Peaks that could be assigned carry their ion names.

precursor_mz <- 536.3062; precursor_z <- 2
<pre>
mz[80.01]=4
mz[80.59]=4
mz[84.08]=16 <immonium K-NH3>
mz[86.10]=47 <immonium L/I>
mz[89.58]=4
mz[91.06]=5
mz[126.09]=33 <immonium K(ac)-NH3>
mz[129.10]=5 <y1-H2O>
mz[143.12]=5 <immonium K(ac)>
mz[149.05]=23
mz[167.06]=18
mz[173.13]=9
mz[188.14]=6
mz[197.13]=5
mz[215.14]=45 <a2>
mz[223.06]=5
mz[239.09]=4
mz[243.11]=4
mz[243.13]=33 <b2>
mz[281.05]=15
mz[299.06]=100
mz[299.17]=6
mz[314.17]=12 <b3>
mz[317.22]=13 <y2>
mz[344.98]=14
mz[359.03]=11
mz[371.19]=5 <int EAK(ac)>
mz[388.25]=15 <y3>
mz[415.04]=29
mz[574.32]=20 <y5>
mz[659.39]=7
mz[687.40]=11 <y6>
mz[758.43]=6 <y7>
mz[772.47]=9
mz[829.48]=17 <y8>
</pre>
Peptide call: LEAALGEAK(ac)K (98%)
Formula: C47H82N12O16 | Calculated monoisotopic mass: 1070.5972 Da | Intensity explained: 50% | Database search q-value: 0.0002 | Protein match: Prelamin-A/C (Lmna, P48678) | Measured neutral mass: 1070.598 Da

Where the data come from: Source species: Mus musculus. Recorded for this sample: strain: 3T3-L1; material: differentiating adipocyte cells; extract: acetyl-lysine peptide immunoaffinity enrichment. Protease: trypsin. Instrument = Q Exactive HF.